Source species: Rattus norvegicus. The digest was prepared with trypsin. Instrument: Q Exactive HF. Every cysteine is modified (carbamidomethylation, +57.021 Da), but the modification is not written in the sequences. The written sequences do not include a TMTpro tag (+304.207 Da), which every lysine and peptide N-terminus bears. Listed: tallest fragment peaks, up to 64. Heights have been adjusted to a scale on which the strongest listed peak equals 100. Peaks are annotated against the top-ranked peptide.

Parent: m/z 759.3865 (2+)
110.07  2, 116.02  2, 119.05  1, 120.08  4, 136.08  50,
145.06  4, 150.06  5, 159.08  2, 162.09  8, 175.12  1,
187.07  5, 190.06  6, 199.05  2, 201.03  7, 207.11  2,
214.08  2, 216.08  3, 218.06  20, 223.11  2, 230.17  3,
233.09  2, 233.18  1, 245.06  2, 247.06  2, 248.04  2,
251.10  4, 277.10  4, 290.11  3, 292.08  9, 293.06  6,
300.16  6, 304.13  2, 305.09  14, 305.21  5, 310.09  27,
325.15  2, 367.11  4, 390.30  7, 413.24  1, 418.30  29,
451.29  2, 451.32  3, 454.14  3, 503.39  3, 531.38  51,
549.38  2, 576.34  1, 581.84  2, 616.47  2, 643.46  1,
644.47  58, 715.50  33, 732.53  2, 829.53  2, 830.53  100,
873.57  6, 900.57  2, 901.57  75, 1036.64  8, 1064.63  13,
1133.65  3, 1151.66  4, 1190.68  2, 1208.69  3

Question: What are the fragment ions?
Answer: [(136.08, "immonium Y"), (145.06, "internal SG"), (150.06, "y1+"), (159.08, "internal AD-CO"), (187.07, "internal AD"), (190.06, "internal GC-CO"), (218.06, "internal GC"), (223.11, "internal YS-CO"), (233.09, "internal YS-H2O"), (251.10, "internal YS"), (292.08, "y2-H2O+"), (300.16, "internal LAD"), (305.09, "internal SGC"), (305.21, "intact tag"), (310.09, "y2+"), (367.11, "y3+"), (390.30, "a1+"), (413.24, "internal LLAD"), (418.30, "b1+"), (454.14, "y4+"), (503.39, "a2+"), (531.38, "b2+"), (616.47, "a3+"), (644.47, "b3+"), (715.50, "b4+"), (830.53, "b5+"), (873.57, "a6+"), (901.57, "b6+"), (1036.64, "a7+"), (1064.63, "b7+"), (1133.65, "b8-H2O+"), (1151.66, "b8+"), (1190.68, "b9-H2O+"), (1208.69, "b9+")]

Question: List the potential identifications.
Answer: LLLADAYSGCM
Conf.: 0.99

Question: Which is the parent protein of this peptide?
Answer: Kelch repeat and BTB domain containing 11 (Kbtbd11, D4A5J1), residues 192 to 202.

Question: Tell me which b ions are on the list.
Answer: b1, b2, b3, b4, b5, b6, b7, b8 and b9.

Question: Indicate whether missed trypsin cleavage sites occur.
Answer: No missed sites.